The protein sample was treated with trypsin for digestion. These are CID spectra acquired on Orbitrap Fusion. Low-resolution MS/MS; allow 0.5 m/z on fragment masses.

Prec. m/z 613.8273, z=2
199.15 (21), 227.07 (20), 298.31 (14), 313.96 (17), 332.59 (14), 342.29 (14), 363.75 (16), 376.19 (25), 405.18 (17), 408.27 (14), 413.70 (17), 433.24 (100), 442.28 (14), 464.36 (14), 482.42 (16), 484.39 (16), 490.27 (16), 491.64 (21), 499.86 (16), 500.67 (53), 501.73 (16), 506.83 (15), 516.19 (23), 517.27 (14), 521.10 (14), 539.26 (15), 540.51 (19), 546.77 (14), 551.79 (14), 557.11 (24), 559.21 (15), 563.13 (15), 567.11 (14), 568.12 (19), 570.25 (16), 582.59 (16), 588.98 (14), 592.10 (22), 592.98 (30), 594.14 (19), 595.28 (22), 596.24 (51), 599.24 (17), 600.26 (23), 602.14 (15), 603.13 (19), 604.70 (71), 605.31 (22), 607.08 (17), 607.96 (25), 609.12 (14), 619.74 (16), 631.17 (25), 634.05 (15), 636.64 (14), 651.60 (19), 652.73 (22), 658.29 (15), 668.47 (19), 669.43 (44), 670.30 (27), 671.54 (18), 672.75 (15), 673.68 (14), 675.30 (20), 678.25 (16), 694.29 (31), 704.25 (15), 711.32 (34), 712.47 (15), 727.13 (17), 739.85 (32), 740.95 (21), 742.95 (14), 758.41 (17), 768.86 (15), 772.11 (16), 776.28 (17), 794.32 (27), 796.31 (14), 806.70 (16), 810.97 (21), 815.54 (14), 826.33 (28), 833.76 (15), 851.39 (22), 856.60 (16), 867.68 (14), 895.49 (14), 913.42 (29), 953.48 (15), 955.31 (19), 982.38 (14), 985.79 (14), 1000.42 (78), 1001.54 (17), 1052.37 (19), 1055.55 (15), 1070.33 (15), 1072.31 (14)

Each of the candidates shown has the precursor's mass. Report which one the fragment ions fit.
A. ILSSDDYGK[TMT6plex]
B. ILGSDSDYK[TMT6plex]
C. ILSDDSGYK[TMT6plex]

It is A, ILSSDDYGK[TMT6plex]. Matches among the b and y ions: 16 for A, 9 for B and 12 for C.

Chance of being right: 99%
Identified fragments: a2 199.15, b2 227.07, y1 376.19, y2 433.24, y7(2+) 500.67, b5 516.19, y3 596.24, p-H2O(2+) 604.70, b6 631.17, y4-NH3 694.29, y4 711.32, y4 iso1 712.47, b7-H2O 776.28, b7 794.32, y5 826.33, b8 851.39, y6 913.42, y7-H2O 982.38, y7 1000.42, y7 iso1 1001.54